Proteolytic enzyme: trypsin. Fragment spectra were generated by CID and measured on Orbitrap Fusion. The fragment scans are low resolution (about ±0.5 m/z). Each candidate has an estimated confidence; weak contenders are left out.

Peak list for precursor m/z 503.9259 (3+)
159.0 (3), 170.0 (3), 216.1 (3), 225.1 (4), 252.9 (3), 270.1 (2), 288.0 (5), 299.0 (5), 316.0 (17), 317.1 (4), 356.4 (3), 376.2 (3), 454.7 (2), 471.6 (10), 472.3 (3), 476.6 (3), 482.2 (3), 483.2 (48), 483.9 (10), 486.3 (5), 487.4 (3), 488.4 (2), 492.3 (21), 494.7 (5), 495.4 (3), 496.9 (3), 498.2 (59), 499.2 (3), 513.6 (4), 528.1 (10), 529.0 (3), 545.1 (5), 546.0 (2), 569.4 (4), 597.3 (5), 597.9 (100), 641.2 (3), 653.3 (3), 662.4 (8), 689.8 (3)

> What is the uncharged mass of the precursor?
Take the m/z, subtract 1.00728, multiply what remains by 3, and you get 1508.756 Da.

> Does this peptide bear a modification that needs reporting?
Affirmative: a TMT 6/10/11-plex tag on K12.

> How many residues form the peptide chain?
Residue count: 12.

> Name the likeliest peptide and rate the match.
WEGGDPGVAHQK(tmt) (very high)

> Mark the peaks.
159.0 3 ?
170.0 3 ?
216.1 3 ?
225.1 4 ?
252.9 3 ?
270.1 2 ?
288.0 5 a2
299.0 5 ?
316.0 17 b2
317.1 4 ?
356.4 3 ?
376.2 3 y1
454.7 2 ?
471.6 10 ?
472.3 3 ?
476.6 3 ?
482.2 3 ?
483.2 48 y7++
483.9 10 ?
486.3 5 y2-H2O
487.4 3 ?
488.4 2 ?
492.3 21 ?
494.7 5 ?
495.4 3 ?
496.9 3 ?
498.2 59 precursor-H2O+++
499.2 3 ?
513.6 4 ?
528.1 10 b5-NH3
529.0 3 b5-NH3 13C
545.1 5 b5
546.0 2 b5 13C
569.4 4 y9++
597.3 5 ?
597.9 100 y10++
641.2 3 y3
653.3 3 ?
662.4 8 y11++
689.8 3 ?

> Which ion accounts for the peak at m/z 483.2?
At m/z 483.2 the ion is y7++, which denotes the last 7 residues (PGVAHQK), charge 2+.

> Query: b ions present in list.
b2 and b5.

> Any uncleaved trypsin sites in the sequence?
Count: 0.

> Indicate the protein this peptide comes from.
Heat shock 70 kDa protein 12B (HSPA12B, Q96MM6), residues 91 to 102.